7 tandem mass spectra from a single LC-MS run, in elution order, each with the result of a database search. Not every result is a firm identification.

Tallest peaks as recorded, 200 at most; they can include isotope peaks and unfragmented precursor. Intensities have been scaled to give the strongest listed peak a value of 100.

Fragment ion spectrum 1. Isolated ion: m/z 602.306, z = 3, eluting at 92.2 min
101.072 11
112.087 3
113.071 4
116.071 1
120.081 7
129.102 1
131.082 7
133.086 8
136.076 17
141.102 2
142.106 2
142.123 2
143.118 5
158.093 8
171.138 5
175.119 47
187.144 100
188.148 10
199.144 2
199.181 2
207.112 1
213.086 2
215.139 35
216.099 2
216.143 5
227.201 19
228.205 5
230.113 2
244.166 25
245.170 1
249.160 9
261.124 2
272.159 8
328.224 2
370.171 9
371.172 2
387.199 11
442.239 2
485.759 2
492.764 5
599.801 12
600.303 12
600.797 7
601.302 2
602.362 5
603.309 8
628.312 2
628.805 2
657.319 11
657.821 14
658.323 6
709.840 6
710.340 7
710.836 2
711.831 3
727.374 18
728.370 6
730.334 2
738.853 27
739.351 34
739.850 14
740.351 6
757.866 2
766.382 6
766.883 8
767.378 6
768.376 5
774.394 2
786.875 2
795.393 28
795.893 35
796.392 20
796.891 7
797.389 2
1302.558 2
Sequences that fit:
- TLIYDNSNRPSGVPDR with an M+1 precursor [99%]
Bond coverage: 8 of 15
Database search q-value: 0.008
Residues the ladder does not order: T1-L2, N6-N8, P10-V13, P14-D15
Fragment assignments: [(112.09, "Imm-R-NH3"), (136.08, "Imm-Y"), (158.09, "y1-NH3"), (175.12, "y1"), (187.14, "a2"), (188.15, "a2 isotope"), (213.09, "internal PD"), (215.14, "b2"), (216.14, "b2 isotope"), (328.22, "b3"), (370.17, "y3-NH3"), (371.17, "y3-NH3 isotope"), (387.20, "y3"), (442.24, "y8 2+"), (599.80, "y11 2+"), (600.30, "y11 2+ isotope"), (657.32, "y12 2+"), (657.82, "y12 2+ isotope"), (658.32, "y12 2+ 2nd isotope"), (727.37, "y7"), (730.33, "y13-NH3 2+"), (738.85, "y13 2+"), (739.35, "y13 2+ isotope"), (739.85, "y13 2+ 2nd isotope"), (740.35, "y13 2+ 3rd isotope"), (786.88, "y14-NH3 2+"), (795.39, "y14 2+"), (795.89, "y14 2+ isotope"), (796.39, "y14 2+ 2nd isotope"), (796.89, "y14 2+ 3rd isotope")]

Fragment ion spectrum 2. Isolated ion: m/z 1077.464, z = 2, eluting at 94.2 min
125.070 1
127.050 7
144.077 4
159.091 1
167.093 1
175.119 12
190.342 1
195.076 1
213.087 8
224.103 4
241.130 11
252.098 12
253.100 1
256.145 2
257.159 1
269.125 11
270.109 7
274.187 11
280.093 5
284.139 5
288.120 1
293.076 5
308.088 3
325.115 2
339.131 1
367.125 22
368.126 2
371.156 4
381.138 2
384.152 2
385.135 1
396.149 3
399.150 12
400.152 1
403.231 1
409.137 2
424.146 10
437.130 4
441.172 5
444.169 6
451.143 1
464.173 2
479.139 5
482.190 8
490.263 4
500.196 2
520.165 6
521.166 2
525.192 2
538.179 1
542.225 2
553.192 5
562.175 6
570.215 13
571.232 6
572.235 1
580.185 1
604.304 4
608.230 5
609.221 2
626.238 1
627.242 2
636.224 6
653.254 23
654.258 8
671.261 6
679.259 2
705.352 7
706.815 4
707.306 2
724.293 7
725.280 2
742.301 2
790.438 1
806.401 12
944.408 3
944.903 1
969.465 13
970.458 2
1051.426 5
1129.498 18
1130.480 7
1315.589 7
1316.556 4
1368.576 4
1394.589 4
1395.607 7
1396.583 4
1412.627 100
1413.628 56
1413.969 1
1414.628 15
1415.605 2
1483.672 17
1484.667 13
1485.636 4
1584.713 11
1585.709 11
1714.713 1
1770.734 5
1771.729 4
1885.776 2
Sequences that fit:
- (+57.02)-NPDGETAPWC(+57.02)YTTNSEVR [55%]
Fragment assignments: [(144.08, "a1"), (159.09, "Imm-W"), (175.12, "y1"), (213.09, "internal PD"), (241.13, "a2"), (252.10, "b2-NH3"), (253.10, "b2-NH3 isotope"), (256.15, "internal PW-CO"), (257.16, "y2-NH3"), (269.13, "b2"), (270.11, "internal PDG"), (274.19, "y2"), (284.14, "internal PW"), (288.12, "internal GET"), (367.13, "b3-NH3"), (368.13, "b3-NH3 isotope"), (384.15, "b3"), (399.15, "internal PDGE"), (400.15, "internal PDGE isotope"), (403.23, "y3"), (424.15, "b4-NH3"), (441.17, "b4"), (444.17, "internal PWC(+57.02)"), (490.26, "y4"), (500.20, "internal PDGET"), (542.23, "a5"), (553.19, "b5-NH3"), (570.22, "b5"), (571.23, "internal PDGETA"), (572.24, "internal PDGETA isotope"), (604.30, "y5"), (653.25, "b6-H2O"), (654.26, "b6-H2O isotope"), (671.26, "b6"), (705.35, "y6"), (706.82, "y11 2+"), (724.29, "b7-H2O"), (725.28, "b7-NH3"), (742.30, "b7"), (806.40, "y7"), (969.47, "y8"), (1129.50, "y9"), (1315.59, "y10"), (1395.61, "y11-NH3"), (1412.63, "y11"), (1413.63, "y11 isotope"), (1414.63, "y11 2nd isotope"), (1483.67, "y12"), (1484.67, "y12 isotope"), (1584.71, "y13"), (1585.71, "y13 isotope")]

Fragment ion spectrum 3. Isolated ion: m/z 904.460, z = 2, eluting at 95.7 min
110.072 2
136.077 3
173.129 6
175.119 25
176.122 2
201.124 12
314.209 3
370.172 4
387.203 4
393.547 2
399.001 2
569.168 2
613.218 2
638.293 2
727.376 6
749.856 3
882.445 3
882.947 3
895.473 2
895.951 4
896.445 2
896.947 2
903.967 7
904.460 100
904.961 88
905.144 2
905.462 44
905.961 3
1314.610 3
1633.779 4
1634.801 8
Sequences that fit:
- TVIYGNNYRPSGVPDR [90%]
Bond coverage: 5 of 15
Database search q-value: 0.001
Residues the ladder does not order: T1-V2, Y4-R9, P10-V13, P14-D15
Fragment assignments: [(136.08, "Imm-Y"), (173.13, "a2"), (175.12, "y1"), (176.12, "y1 isotope"), (201.12, "b2"), (314.21, "b3"), (370.17, "y3-NH3"), (387.20, "y3"), (727.38, "y7"), (895.95, "prec-NH3 2+"), (896.45, "prec-NH3 2+ isotope"), (896.95, "prec-NH3 2+ 2nd isotope"), (904.46, "prec 2+"), (904.96, "prec 2+ isotope"), (905.46, "prec 2+ 2nd isotope"), (905.96, "prec 2+ 3rd isotope")]

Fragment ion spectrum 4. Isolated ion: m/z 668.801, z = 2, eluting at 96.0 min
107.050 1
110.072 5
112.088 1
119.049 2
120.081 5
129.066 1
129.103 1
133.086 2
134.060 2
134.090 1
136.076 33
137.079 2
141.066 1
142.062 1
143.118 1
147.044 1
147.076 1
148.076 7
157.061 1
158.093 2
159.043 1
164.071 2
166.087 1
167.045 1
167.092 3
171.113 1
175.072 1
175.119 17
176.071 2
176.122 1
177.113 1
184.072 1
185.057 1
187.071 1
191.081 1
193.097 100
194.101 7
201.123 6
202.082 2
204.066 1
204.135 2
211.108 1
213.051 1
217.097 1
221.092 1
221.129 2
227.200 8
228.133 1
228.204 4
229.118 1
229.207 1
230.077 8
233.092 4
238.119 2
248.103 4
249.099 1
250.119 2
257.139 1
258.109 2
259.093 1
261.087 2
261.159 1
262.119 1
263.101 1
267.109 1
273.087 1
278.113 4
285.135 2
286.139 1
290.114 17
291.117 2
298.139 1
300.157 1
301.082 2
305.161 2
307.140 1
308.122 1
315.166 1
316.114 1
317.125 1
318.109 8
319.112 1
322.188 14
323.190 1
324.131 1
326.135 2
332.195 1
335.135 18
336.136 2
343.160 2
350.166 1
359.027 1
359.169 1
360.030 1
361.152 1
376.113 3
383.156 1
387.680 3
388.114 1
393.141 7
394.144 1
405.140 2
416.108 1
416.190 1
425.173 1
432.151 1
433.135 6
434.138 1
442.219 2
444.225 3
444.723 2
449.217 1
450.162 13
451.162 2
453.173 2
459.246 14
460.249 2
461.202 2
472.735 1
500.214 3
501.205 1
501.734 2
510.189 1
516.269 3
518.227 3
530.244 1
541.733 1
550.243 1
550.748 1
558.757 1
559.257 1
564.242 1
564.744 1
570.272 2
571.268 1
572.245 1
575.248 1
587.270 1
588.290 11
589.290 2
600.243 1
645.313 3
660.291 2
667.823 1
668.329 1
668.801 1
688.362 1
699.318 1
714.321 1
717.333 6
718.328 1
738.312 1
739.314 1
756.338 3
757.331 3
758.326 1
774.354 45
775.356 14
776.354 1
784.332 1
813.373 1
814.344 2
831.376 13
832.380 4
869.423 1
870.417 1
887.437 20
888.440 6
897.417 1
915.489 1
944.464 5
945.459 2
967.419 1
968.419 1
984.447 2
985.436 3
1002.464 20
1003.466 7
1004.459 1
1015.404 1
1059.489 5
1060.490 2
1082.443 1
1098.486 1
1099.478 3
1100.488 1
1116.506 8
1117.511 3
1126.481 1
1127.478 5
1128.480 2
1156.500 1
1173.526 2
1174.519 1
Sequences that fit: unknown

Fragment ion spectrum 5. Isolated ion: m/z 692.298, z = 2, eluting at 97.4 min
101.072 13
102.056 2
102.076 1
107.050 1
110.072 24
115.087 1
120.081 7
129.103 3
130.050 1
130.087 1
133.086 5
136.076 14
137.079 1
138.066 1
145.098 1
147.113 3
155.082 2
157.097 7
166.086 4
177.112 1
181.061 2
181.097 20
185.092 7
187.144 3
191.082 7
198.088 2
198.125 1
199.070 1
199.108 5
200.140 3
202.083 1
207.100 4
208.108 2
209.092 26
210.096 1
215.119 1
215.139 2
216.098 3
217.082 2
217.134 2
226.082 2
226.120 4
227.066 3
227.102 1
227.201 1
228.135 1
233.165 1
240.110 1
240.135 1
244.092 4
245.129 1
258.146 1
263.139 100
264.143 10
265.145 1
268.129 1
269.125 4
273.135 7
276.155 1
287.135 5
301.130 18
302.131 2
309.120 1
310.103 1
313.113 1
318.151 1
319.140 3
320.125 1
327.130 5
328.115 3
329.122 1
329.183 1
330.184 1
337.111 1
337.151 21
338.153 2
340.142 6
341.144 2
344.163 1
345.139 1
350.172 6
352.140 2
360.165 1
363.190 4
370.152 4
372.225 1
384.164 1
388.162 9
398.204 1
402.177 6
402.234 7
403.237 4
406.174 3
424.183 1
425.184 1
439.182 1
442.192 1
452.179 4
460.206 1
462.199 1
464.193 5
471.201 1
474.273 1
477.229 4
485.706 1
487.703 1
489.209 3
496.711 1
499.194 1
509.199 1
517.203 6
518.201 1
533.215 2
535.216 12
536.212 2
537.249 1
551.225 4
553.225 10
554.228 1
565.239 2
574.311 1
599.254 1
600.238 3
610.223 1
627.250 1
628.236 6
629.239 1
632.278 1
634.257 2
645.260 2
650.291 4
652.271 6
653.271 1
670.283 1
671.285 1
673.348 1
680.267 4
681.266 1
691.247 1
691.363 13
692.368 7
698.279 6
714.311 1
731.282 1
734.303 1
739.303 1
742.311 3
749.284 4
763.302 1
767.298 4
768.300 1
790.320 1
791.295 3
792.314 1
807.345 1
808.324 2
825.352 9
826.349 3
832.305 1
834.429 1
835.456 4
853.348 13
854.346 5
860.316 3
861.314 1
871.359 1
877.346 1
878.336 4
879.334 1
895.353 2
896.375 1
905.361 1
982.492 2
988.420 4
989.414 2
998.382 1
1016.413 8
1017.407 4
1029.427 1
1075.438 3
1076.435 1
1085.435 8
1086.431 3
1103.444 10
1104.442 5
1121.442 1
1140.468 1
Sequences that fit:
- EPQDTYHYSPF [99%]
Bond coverage: 7 of 10
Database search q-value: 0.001
Taxon: Canis lupus
Residues the ladder does not order: E1-P2, D4-Y6
Fragment assignments: [(101.07, "Imm-Q"), (102.06, "a1"), (102.08, "Imm-Q isotope"), (110.07, "Imm-H"), (120.08, "Imm-F"), (136.08, "Imm-Y"), (137.08, "Imm-Y isotope"), (157.10, "internal SP-CO"), (166.09, "y1"), (185.09, "internal SP"), (198.13, "internal PQ-CO"), (199.07, "internal DT-H2O"), (199.11, "a2"), (209.09, "b2-H2O"), (210.10, "b2-H2O isotope"), (216.10, "internal QD-CO"), (217.08, "internal DT"), (226.12, "internal PQ"), (227.10, "b2"), (244.09, "internal QD"), (245.13, "y2-H2O"), (263.14, "y2"), (264.14, "y2 isotope"), (265.15, "y2 2nd isotope"), (273.14, "internal YH-CO"), (301.13, "internal YH"), (302.13, "internal YH isotope"), (327.13, "internal QDT-H2O"), (337.15, "b3-H2O"), (338.15, "b3-H2O isotope"), (341.14, "internal PQD"), (345.14, "internal QDT"), (350.17, "y3"), (370.15, "internal HYS-H2O"), (384.16, "internal TYH-H2O"), (388.16, "internal HYS"), (402.18, "internal TYH"), (442.19, "internal PQDT"), (452.18, "b4-H2O"), (464.19, "internal YHY"), (509.20, "b8-NH3 2+"), (517.20, "internal DTYH"), (551.23, "internal YHYS"), (553.23, "b5-H2O"), (554.23, "b5-H2O isotope"), (565.24, "internal TYHY"), (632.28, "y5-H2O"), (650.29, "y5"), (734.30, "b6"), (742.31, "internal PQDTYH"), (853.35, "b7-H2O"), (854.35, "b7-H2O isotope"), (871.36, "b7"), (1016.41, "b8-H2O"), (1029.43, "y8"), (1103.44, "b9-H2O"), (1104.44, "b9-H2O isotope"), (1121.44, "b9"), (1140.47, "y9-NH3")]

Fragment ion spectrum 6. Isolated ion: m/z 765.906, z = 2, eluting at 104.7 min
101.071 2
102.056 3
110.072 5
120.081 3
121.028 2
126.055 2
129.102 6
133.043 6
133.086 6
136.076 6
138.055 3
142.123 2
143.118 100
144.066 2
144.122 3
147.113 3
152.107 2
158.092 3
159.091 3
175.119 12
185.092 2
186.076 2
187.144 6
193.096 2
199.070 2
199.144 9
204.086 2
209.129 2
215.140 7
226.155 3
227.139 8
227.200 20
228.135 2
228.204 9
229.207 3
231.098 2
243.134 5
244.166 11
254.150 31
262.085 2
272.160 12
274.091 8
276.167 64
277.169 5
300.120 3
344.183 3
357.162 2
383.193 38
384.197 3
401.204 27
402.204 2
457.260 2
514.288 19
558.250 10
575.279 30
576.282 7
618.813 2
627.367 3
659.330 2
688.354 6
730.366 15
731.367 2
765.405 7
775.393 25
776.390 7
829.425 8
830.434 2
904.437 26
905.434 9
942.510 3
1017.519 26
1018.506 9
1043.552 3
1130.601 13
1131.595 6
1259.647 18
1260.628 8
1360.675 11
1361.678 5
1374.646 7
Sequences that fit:
- (+57.02)-ITELLESLPSDTR [70%]
Fragment assignments: [(102.06, "Imm-E"), (143.12, "a1"), (144.12, "a1 isotope"), (158.09, "y1-NH3"), (175.12, "y1"), (185.09, "internal PS"), (215.14, "internal EL-CO"), (231.10, "internal TE"), (243.13, "internal EL"), (244.17, "a2"), (254.15, "b2-H2O"), (272.16, "b2"), (276.17, "y2"), (277.17, "y2 isotope"), (300.12, "internal PSD"), (344.18, "internal TEL"), (383.19, "b3-H2O"), (384.20, "b3-H2O isotope"), (401.20, "b3"), (402.20, "b3 isotope"), (514.29, "b4"), (558.25, "y5-NH3"), (575.28, "y5"), (576.28, "y5 isotope"), (627.37, "b5"), (688.35, "y6"), (775.39, "y7"), (776.39, "y7 isotope"), (904.44, "y8"), (905.43, "y8 isotope"), (1017.52, "y9"), (1130.60, "y10"), (1131.60, "y10 isotope"), (1259.65, "y11")]

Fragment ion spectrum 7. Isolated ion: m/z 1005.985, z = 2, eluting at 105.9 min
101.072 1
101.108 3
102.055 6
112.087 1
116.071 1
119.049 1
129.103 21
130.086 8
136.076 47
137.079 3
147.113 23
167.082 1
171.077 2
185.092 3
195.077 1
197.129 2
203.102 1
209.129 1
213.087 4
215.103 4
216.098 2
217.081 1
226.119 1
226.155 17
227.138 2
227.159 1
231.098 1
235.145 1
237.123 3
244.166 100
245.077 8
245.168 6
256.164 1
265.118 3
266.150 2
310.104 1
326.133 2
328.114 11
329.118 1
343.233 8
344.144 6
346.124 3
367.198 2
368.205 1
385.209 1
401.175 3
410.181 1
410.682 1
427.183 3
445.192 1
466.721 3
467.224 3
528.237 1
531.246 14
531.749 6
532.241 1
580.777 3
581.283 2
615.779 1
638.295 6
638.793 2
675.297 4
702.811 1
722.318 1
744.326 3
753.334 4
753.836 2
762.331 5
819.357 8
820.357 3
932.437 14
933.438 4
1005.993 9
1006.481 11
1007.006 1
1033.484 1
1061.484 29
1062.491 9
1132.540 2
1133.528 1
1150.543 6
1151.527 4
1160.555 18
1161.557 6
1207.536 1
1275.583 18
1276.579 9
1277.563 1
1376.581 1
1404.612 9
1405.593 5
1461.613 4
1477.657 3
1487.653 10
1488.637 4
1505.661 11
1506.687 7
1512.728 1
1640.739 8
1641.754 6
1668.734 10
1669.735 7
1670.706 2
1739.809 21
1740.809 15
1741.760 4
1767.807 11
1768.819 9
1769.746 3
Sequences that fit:
- WEAGPLPQAEASASE(+57.02)WPK [30%]
Fragment assignments: [(101.07, "Imm-Q"), (101.11, "Imm-K"), (102.06, "Imm-E"), (129.10, "y1-H2O"), (130.09, "y1-NH3"), (147.11, "y1"), (226.12, "internal AGP"), (226.16, "y2-H2O"), (227.14, "y2-NH3"), (227.16, "y2-H2O isotope"), (244.17, "y2"), (245.17, "y2 isotope"), (531.25, "y9 2+"), (531.75, "y9 2+ isotope"), (932.44, "y8"), (933.44, "y8 isotope"), (1061.48, "y9"), (1062.49, "y9 isotope"), (1132.54, "y10"), (1133.53, "b11-NH3"), (1150.54, "b11"), (1739.81, "a16"), (1740.81, "a16 isotope"), (1767.81, "b16"), (1768.82, "b16 isotope")]

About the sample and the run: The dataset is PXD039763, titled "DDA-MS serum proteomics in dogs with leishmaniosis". The sample was taken from Canis lupus familiaris. Serum from healthy and Leishmania-infected dogs was pooled and processed by enrichment and fractionation to build a DDA spectral library for later SWATH-MS. Recorded for this sample: material: serum; extract: SCX elution 100 mM NH4HCO3. Peptides were generated by digestion with trypsin. MS instrument: Q Exactive.